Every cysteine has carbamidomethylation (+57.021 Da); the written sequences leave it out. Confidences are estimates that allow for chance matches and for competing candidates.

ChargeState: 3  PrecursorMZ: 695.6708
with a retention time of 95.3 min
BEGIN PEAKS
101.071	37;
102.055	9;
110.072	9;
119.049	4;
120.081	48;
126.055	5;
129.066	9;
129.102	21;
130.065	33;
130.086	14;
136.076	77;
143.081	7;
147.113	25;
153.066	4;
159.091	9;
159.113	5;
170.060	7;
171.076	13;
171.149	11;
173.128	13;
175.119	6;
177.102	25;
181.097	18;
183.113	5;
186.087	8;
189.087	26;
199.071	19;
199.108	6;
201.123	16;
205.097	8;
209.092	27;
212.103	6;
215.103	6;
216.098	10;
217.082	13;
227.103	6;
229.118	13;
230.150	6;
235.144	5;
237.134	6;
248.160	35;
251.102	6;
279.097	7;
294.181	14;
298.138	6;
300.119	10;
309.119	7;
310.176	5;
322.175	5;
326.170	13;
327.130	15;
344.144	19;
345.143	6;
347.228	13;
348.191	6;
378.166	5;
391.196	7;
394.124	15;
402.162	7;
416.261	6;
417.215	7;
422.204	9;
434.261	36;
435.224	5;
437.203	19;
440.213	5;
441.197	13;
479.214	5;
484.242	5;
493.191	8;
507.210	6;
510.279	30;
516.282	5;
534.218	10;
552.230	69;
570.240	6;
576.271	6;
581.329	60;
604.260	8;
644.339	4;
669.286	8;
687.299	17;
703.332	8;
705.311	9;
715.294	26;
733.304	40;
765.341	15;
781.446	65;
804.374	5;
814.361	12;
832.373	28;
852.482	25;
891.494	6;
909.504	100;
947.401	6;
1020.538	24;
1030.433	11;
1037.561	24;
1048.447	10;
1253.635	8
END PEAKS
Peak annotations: y1 at 147.113, y2 at 248.160, y3 at 347.228, y4 at 434.261, y5 at 581.329, y7 at 781.446, y8 at 852.482, y9 at 909.504, y10 at 1037.561, y12 at 1253.635, b2 at 227.103, b5 at 570.240, b6 at 733.304, b7 at 832.373, b8 at 947.401, b9 at 1048.447, y1-H2O at 129.102, y1-NH3 at 130.086, y2-H2O at 230.150, y9-H2O at 891.494, y10-NH3 at 1020.538, y10-H2O++ at 510.279, b2-H2O at 209.092, b3-H2O at 322.175, b4-H2O at 437.203, b5-H2O at 552.230, b6-H2O at 715.294, b7-H2O at 814.361, b9-H2O at 1030.433, a1 at 102.055, a2 at 199.108, a6 at 705.311, a7 at 804.374, internal GA at 129.066, internal SL-CO at 173.128, internal SL-H2O at 183.113, internal QG at 186.087, internal N[+0.9840]T-CO at 189.087, internal N[+0.9840]T-H2O at 199.071, internal SL at 201.123, internal VN[+0.9840] at 215.103, internal GAS at 216.098, internal N[+0.9840]T at 217.082, internal LD at 229.118, internal DY-CO at 251.102, internal DY at 279.097, internal PLD at 326.170, internal N[+0.9840]TQ-H2O at 327.130, internal LDD at 344.144, internal N[+0.9840]TQ at 345.143, internal SLF at 348.191, internal DYV at 378.166, internal DDY at 394.124, internal N[+0.9840]TQG at 402.162, internal SLFS at 435.224, internal PLDD at 441.197, internal YVN[+0.9840]T at 479.214, internal DDYV at 493.191, internal LDDY at 507.210, internal PLDDY at 604.260, internal PLDDYV at 703.332, immonium Q at 101.071, immonium F at 120.081, immonium Y at 136.076
Ranked matches:
1. EPLDDYVN[+0.9840]TQGASLFSVTK (99%)
Modifications: deamidation on N8
Formula: C92H141N21O34
Calculated monoisotopic mass: 2083.9950 Da
Error: -2.1 ppm
Intensity explained: 79%
Protein: Plasminogen (PLG, P00747)
Protein positions: 20-38
Organism: Homo sapiens
Precursor neutral mass: 2083.991 Da

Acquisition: Biological source: Homo sapiens. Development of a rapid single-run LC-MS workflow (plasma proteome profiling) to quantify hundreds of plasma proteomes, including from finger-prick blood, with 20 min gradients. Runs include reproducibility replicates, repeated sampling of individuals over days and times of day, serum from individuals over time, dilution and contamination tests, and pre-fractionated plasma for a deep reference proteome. The method of fragmentation was HCD.